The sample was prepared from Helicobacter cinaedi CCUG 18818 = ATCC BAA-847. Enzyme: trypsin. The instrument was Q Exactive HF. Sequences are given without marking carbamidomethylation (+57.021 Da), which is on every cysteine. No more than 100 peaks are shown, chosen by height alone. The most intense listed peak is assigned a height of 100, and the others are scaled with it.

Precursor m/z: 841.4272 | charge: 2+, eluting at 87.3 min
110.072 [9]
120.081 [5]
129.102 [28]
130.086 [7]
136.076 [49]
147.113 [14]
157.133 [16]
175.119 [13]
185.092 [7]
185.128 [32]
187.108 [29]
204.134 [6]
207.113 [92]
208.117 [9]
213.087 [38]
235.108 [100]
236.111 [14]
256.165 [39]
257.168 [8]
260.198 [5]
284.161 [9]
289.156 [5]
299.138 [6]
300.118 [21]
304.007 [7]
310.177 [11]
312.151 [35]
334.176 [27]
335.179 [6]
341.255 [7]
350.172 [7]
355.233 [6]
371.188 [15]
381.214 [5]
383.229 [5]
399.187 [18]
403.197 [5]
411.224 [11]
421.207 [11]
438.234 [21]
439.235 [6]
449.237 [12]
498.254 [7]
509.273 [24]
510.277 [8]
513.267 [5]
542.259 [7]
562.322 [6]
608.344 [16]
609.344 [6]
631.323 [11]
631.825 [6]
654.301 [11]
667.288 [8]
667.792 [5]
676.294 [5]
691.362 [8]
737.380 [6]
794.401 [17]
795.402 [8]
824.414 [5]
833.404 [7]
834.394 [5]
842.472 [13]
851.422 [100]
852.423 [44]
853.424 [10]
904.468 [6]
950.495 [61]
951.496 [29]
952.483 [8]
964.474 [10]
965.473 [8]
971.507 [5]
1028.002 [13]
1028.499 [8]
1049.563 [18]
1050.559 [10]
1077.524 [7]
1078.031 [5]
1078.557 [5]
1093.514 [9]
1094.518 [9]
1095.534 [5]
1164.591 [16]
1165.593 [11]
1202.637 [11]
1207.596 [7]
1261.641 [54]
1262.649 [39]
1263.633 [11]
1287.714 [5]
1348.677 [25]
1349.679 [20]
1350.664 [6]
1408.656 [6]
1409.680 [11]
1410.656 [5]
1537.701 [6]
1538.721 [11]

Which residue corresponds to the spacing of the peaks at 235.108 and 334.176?
Observed difference: 99.068. Matching residue: valine (V). Residue mass: 99.068.

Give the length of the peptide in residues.
17 amino acid residues.

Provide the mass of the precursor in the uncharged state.
In daltons, 1680.840, from (m/z − 1.00728) × 2.

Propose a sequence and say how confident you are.
AYVSPDVVGGEVAGAYK - 0.99

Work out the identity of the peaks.
y1-H2O 129.102, y1-NH3 130.086, Y immonium 136.076, y1 147.113, int. SP 185.092, int. VS 187.108, a2 207.113, a2 M+1 208.117, int. PD 213.087, b2 235.108, b2 M+1 236.111, int. VSP 284.161, int. SPD 300.118, y2 310.177, b3 334.176, b3 M+1 335.179, int. YVS 350.172, y3 381.214, int. VSPD 399.187, b4-H2O 403.197, int. PDVV 411.224, b4 421.207, y4 438.234, y4 M+1 439.235, y5 509.273, y5 M+1 510.277, y6 608.344, y6 M+1 609.344, y13++ 631.323, y13++ M+1 631.825, y7 737.380, y8 794.401, y8 M+1 795.402, y9-NH3 834.394, y9 851.422, y9 M+1 852.423, y9 M+2 853.424, y10 950.495, y10 M+1 951.496, y11 1049.563, y11 M+1 1050.559, y12 1164.591, y12 M+1 1165.593, y13 1261.641, y13 M+1 1262.649, y14 1348.677, y14 M+1 1349.679
Further peaks fit a co-eluting peptide: IAALVSSTLKESDIEICEIHHR (3+), giving y1 175.119, b2 185.128, b3 256.165, y3 449.237, y4 562.322, y5 691.362, y7 964.474, y8 1093.514, y11 1408.656, y12 1537.701